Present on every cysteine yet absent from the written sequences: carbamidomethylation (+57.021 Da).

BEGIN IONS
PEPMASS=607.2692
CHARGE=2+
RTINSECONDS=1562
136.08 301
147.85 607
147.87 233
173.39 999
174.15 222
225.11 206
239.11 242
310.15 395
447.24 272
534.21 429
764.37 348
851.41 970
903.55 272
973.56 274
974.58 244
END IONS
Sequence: GSSMSSMVSAGGR [high, 90%]
PTMs: none
Share of listed intensity explained: 26%
Source protein: Uncharacterized protein (FEAC_30370, A0A0D8FPM5)
Organism: Ferrimicrobium acidiphilum
Residues whose order the peaks leave open: G1-M4, S6-V8, S9-R13
Assigned peaks:
y9: 851.41
y8: 764.37
y5: 447.24

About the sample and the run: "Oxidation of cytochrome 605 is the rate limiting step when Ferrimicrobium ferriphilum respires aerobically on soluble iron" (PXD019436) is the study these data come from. Source species: Ferrimicrobium acidiphilum DSM 19497. The sample: run type: fraction series; strain: DSM 19497; material: cells; fraction: basic reverse phase fraction 02. Digest: trypsin. The peptide ions were fragmented by HCD; the mass spectrometer was Orbitrap Fusion.